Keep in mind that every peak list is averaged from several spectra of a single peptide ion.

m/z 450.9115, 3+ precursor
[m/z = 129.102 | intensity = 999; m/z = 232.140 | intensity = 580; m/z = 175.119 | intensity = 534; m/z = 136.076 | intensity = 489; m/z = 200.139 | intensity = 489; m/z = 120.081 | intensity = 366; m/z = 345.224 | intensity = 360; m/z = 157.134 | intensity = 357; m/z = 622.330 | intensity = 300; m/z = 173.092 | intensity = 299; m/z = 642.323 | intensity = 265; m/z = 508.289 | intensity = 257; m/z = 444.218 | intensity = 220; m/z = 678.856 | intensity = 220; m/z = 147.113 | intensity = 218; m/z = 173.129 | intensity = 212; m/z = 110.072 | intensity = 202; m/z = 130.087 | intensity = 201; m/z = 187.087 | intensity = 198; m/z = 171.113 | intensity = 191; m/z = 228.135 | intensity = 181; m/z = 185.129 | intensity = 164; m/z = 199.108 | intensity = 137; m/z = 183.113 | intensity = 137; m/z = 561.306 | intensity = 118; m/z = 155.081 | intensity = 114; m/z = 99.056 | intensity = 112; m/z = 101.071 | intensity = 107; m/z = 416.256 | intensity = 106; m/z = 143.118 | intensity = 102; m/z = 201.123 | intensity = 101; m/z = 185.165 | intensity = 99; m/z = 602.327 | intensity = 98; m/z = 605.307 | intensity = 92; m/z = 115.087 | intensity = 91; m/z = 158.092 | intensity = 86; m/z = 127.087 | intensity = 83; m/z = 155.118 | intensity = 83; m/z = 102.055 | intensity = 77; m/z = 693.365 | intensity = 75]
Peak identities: 136.076 Imm-Y, 158.092 y1-NH3, 175.119 y1, 232.140 y2, 345.224 y3, 508.289 y4, 561.306 b5, 605.307 y5-NH3, 622.330 y5, 693.365 y6
Peptide call: LKAM(ox)TPANYIGR [almost certain]
Modified residues: oxidation on M4 | Chemical formula: C59H99N17O17S | Cleavages seen: 7 of 11 | Protein match: Adenylosuccinate lyase (purB, P0AB89) | Species: Escherichia coli | Residues the ladder does not order: L1-T5

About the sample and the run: Species of origin: Escherichia coli. Note that fragmentation was by HCD.